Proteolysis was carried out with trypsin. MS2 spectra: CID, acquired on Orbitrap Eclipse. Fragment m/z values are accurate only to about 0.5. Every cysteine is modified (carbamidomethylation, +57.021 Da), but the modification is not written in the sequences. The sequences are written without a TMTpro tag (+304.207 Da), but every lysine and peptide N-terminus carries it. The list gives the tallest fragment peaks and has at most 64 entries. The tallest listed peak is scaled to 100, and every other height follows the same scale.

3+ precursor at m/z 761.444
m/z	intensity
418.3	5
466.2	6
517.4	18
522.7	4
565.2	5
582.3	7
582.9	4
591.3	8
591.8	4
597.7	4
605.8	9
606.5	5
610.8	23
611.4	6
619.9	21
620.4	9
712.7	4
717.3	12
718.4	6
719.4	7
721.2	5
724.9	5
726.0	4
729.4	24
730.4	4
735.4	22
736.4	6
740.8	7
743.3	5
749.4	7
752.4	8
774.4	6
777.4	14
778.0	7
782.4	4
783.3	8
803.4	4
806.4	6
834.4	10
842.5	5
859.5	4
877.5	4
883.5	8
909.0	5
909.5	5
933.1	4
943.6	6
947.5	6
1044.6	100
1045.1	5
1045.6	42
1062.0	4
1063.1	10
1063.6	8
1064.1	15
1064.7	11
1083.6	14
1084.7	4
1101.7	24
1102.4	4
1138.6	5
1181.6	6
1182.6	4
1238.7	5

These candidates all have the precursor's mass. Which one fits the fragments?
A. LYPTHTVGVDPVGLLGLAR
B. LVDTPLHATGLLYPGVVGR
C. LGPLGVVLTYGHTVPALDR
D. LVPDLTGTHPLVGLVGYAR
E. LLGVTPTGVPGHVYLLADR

Answer: D

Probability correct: 0.99
Assignments: 466.2 [y4], 565.2 [y5], 735.4 [y7], 834.4 [y8], 1044.6 [y10], 1181.6 [y11], 591.3 [y11 2+], 777.4 [y15 2+], 883.5 [y17 2+], 933.1 [y18 2+], 418.3 [b1], 517.4 [b2], 729.4 [b4], 842.5 [b5], 943.6 [b6], 1101.7 [b8], 1238.7 [b9], 619.9 [b9 2+], 724.9 [b11 2+], 859.5 [b14 2+], 1083.6 [b8-H2O], 610.8 [b9-H2O 2+], 730.4 [b4 isotope], 736.4 [y7 isotope], 1084.7 [b8-H2O isotope], 1182.6 [y11 isotope]